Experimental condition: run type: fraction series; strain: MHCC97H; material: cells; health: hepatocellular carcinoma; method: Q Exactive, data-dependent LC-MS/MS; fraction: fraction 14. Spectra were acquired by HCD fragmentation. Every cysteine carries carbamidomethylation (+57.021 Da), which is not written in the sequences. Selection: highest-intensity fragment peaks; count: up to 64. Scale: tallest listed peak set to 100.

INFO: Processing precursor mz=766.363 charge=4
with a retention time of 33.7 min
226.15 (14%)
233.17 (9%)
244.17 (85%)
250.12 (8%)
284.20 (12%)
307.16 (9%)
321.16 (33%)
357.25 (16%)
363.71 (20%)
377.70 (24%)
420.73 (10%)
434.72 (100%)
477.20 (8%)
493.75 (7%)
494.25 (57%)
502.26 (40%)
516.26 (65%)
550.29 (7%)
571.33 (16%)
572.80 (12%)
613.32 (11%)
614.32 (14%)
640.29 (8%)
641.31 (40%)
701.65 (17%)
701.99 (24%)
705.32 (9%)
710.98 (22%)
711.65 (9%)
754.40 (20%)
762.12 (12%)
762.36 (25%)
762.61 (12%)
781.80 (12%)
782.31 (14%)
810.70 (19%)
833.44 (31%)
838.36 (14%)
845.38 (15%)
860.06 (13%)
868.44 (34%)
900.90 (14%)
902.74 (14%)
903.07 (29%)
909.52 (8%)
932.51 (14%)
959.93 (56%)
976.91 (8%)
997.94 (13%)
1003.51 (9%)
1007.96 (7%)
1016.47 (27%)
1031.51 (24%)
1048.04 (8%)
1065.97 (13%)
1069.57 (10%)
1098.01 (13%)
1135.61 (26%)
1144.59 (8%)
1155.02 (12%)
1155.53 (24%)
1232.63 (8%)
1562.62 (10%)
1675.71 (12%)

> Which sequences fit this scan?
* AREHFINYLTQCHCYHVAEFELPK (0.99)

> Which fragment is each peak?
244.17 y2 | 357.25 y3 | 833.44 y7 | 932.51 y8 | 1069.57 y9 | 1232.63 y10 | 845.38 y13++ | 959.93 y15++ | 640.29 y15+++ | 1016.47 y16++ | 1098.01 y17++ | 1155.02 y18++ | 494.25 b4 | 641.31 b5 | 321.16 b5++ | 754.40 b6 | 377.70 b6++ | 868.44 b7 | 434.72 b7++ | 1031.51 b8 | 516.26 b8++ | 1144.59 b9 | 572.80 b9++ | 1065.97 b16++ | 710.98 b16+++ | 810.70 b19+++ | 902.74 b21+++ | 226.15 y2-H2O | 900.90 y14-NH3++ | 1007.96 y16-NH3++ | 614.32 b10-H2O++ | 613.32 a5 | 1003.51 a8 | 903.07 b21+++ M+1